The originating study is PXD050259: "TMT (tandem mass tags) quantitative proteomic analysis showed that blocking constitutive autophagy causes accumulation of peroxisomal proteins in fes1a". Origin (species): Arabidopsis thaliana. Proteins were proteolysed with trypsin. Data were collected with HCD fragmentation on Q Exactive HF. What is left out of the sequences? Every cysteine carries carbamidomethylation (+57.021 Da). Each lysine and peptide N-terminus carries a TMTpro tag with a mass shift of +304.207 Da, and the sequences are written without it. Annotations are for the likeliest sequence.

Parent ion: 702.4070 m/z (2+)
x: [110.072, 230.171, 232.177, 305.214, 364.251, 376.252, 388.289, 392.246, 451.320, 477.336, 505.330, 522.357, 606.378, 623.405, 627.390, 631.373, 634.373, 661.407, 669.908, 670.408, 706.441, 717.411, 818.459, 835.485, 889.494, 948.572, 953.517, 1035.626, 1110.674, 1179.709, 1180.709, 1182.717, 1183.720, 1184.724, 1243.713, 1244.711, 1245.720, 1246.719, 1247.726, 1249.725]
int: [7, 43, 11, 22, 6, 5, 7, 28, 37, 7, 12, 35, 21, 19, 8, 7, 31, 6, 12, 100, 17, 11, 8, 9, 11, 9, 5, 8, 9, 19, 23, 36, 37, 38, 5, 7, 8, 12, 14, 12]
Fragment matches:
ion	m/z
y1 +K	451.320
y2 +A	522.357
y3 +T	623.405
b1 +S	392.246
b2 +L	505.330
b3 +E	634.373
y4-CH4SO	706.441
y5-CH4SO	835.485
y6-CH4SO	948.572
b4-CH4SO	717.411
b5-CH4SO	818.459
b6-CH4SO	889.494
a1	364.251
a2	477.336
a3	606.378
prec-CH4SO^2	670.408
whole tag	305.214
Putative peptide: SLEM[Oxidation]TAK
Confidence: 0.99
Elemental formula: C48[13C]14H108N10[15N]4O19S
Calculated monoisotopic mass: 1402.7987 Da
Residues the ladder does not order: none